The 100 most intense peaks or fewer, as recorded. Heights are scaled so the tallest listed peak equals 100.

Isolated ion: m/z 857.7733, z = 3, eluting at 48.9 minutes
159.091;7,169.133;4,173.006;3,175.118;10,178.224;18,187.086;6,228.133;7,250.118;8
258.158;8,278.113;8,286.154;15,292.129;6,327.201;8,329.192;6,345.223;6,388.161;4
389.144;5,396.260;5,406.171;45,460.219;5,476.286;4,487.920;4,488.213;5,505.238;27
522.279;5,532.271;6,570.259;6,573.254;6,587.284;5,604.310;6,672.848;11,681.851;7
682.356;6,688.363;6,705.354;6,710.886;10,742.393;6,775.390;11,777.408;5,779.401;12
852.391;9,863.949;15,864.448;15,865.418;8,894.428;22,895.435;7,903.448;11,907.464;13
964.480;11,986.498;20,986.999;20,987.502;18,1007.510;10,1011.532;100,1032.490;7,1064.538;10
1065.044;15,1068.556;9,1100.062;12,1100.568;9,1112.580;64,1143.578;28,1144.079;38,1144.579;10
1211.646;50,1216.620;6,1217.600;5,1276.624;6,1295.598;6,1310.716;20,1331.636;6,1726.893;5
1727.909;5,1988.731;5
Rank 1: VWSAGVSASPLGKDLAEQSGVELDR
Estimated probability: 0.99
Precursor mass error: +0.2 ppm | Share of listed intensity explained: 43% | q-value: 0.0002 | Protein match: NADH:ubiquinone reductase (non-electrogenic) (ndh, A0QYD6) | Position in protein: 272-296 | Observed mass: 2570.298 Da | Order not shown by the fragments: V1-W2, G5-V6, S7-A8, P10-G12, L15-A16, G20-V21, E22-D24
Peak assignments:
ion	m/z
b12	1112.58
y23^2 M+1	1144.08
y23^2	1143.58
y19^2 M+1	987.00
y19^2	986.50
y19^2 M+2	987.50
y16^2	863.95
b2	286.15
y21^2 M+1	1065.04
y16^2 M+1	864.45
y17^2	907.46
y22^2	1100.06
y7	775.39
y8	903.45
y21^2	1064.54
y23^2 M+2	1144.58
y1	175.12
y22^2 M+1	1100.57
a2	258.16
y9	1032.49
W immonium	159.09
internal AGV	228.13
y11	1216.62
y6	688.36
y12	1331.64
y4	532.27
internal PLGK	396.26
y16 M+1	1727.91
y16	1726.89
Apparently also in the isolation window: NYQVVTPTAWNIGPR (2+), giving b2 278.11, y3 329.19, b3 406.17, b4 505.24, b5 604.31, b6 705.35, y6 742.39, y9 1011.53, y11 1211.65, y12 1310.72

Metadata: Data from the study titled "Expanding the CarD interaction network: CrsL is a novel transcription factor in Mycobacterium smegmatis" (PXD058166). Origin (species): Mycolicibacterium smegmatis. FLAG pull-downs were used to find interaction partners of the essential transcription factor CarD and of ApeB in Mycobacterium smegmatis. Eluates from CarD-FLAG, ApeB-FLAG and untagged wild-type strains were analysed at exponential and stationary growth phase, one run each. Conditions of this sample: material: cells; genotype: CarD-FLAG; treatment: anhydrotetracycline induction; dose: 1 ng/mL anhydrotetracycline; time: stationary phase (24 h); medium: Middlebrook 7H9 with 0.2% glycerol and 0.05% Tween 80; extract: anti-FLAG immunoprecipitation eluate. Proteolysis: trypsin. Precursors were fragmented using HCD; instrument: Orbitrap Fusion Lumos.